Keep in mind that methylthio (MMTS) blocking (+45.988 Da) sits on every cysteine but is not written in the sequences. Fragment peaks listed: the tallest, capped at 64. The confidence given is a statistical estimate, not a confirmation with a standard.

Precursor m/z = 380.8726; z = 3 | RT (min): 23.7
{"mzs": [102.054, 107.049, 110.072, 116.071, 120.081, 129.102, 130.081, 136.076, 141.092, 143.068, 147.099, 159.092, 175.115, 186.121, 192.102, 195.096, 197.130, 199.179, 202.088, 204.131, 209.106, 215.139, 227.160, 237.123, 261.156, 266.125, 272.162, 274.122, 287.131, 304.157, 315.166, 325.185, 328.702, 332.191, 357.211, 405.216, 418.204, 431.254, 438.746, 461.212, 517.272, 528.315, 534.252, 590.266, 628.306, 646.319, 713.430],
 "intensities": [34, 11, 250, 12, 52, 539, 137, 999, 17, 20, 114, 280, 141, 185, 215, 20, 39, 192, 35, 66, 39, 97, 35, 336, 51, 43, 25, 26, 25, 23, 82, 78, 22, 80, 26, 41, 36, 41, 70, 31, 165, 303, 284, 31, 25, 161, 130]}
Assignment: YTYGKPVQGK
Estimated probability: 99%
Mods: none; Elemental formula: C53H81N13O15; Calculated mass: 1139.5975 Da; Precursor error: -1.3 ppm; Explained intensity: 53%; Bond coverage: 7 of 9; Neutral mass: 1139.596 Da; Order taken from the database: Y1-T2, G9-K10
Marked peaks:
| m/z | ion |
|---|---|
| 129.102 | y1-H2O |
| 136.076 | imm. Y |
| 186.121 | y2-H2O |
| 204.131 | y2 |
| 237.123 | a2 |
| 315.166 | y3-NH3 |
| 325.185 | internal PVQ |
| 328.702 | y6++ |
| 332.191 | y3 |
| 357.211 | y7++ |
| 405.216 | b7++ |
| 431.254 | y4 |
| 438.746 | y8++ |
| 528.315 | y5 |
| 713.430 | y7 |

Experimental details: Sample: Gallus gallus. Experimental condition: strain: specific-pathogen-free White Leghorn; material: spleen; time: 4 days post-infection. Proteins were digested with trypsin. The measurements were made on Q Exactive.